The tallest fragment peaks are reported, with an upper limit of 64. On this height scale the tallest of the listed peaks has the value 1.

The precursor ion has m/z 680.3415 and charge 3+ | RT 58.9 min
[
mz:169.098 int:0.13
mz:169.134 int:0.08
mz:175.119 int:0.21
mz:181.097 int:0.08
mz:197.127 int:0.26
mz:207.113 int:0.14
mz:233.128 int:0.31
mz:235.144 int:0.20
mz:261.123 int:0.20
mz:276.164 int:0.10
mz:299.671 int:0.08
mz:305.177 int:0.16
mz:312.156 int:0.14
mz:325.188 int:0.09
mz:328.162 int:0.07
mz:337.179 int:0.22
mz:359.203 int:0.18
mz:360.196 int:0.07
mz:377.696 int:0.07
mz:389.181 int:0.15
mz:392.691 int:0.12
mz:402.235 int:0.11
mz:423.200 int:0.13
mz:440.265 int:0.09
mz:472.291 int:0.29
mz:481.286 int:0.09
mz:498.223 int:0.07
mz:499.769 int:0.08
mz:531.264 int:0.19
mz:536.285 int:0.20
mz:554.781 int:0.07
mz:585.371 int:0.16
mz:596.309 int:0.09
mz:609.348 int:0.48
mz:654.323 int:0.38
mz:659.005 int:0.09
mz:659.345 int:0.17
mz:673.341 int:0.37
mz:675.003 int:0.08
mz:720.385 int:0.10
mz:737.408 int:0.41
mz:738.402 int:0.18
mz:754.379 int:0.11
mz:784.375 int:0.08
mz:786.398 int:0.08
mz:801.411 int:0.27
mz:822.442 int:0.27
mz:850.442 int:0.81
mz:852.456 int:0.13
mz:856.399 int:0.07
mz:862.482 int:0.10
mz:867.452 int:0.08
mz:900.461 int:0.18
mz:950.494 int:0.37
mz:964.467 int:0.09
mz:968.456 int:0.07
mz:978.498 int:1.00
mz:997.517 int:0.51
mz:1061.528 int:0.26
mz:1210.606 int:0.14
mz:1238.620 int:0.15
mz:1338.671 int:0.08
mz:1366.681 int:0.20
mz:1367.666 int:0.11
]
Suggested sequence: (-17.03)-QLSADRPVQPYQHLM(+15.99)TR
Confidence in the match: almost certain, 99%
Mods: cyclisation to pyroglutamate on the N-terminus and oxidation on M15
Molecular formula: C88H139N27O27S
Monoisotopic mass: 2038.0054 Da
Matched intensity: 72%
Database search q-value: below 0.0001
From protein: Methionine--tRNA ligase (metG, Q1LJN4)
Species: Cupriavidus metallidurans
Precursor neutral mass: 2038.003 Da
Order not fixed by the main ion series: Q1-S3, A4-D5, P7-V8
Peak assignments: y1+ = 175.119, y2+ = 276.164, y3+ = 423.200, y4+ = 536.285, y5+ = 673.341, y5++ = 337.179, y6+ = 801.411, y7+ = 964.467, y8+ = 1061.528, y8++ = 531.264, b3+ = 312.156, b5+ = 498.223, b6+ = 654.323, b8+ = 850.442, b9+ = 978.498, b11+ = 1238.620, b12+ = 1366.681, y3-CH4SO+ = 359.203, y4-CH4SO+ = 472.291, y5-CH4SO+ = 609.348, y5-CH4SO++ = 305.177, y6-CH4SO+ = 737.408, y6-NH3+ = 784.375, y6-NH3++ = 392.691, y8-CH4SO+ = 997.517, y11-H2O+ = 1367.666, b2-H2O+ = 207.113, a2+ = 197.127, a8+ = 822.442, PY-CO internal = 233.128, PY internal = 261.123, PVQ internal = 325.188, QPY internal = 389.181, RPVQ internal = 481.286

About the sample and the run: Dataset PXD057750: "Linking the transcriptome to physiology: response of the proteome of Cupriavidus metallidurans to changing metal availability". In terms of species, the sample is from Cupriavidus metallidurans CH34. The sample: medium: Tris-buffered mineral salt medium with sodium gluconate. Peptides were generated by digestion with trypsin. Fragmentation by HCD; spectra measured on Orbitrap Exploris 480.